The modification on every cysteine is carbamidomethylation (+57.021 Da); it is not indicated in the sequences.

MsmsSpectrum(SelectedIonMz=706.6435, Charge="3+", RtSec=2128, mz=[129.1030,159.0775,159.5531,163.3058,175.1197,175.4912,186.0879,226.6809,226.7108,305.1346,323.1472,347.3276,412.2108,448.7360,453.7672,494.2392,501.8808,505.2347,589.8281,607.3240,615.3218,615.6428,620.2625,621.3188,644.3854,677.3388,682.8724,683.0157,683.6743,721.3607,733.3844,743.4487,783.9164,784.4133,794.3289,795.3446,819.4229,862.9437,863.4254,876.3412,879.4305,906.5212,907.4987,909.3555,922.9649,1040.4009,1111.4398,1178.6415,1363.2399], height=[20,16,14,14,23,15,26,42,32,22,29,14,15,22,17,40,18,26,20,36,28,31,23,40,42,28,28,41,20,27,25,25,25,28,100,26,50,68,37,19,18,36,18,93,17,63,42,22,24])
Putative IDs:
#1 ADGHLINTGQAMDSSDNSER [99%]
Elemental formula: C82H132N28O36S
Calculated mass: 2116.9080 Da
Precursor mass error: +0.3 ppm
Matched intensity: 34%
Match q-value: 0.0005
From protein: Transcription factor Sp3 (SP3, Q02447)
Neutral mass: 2116.909 Da
Stretches of unproven order: A1-L5, T8-G9, N17-E19
Fragment annotation: 175.12 [y1], 505.23 [y4], 620.26 [y5], 794.33 [y7], 909.36 [y8], 1040.40 [y9], 1111.44 [y10], 494.24 [b5], 607.32 [b6], 721.36 [b7], 879.43 [b9], 159.08 [a2]

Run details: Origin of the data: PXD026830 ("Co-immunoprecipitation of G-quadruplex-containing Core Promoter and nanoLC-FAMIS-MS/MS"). The sample was prepared from Homo sapiens. The study asks how G-quadruplex structures in core promoter DNA influence transcription by identifying nuclear proteins that bind a biotin-labeled G4-forming core promoter DNA. Pull-downs with HEK293T nuclear extract were done with or without the G4-stabilizing ligand TMPyP4 (20 µM). Experimental condition: strain: HEK293T; material: nuclear extract; extract: pull-down with biotinylated G4-containing core promoter DNA; treatment: vehicle (DMSO). Proteins were subjected to digestion with trypsin. Spectra from Orbitrap Exploris 480, fragmentation method HCD.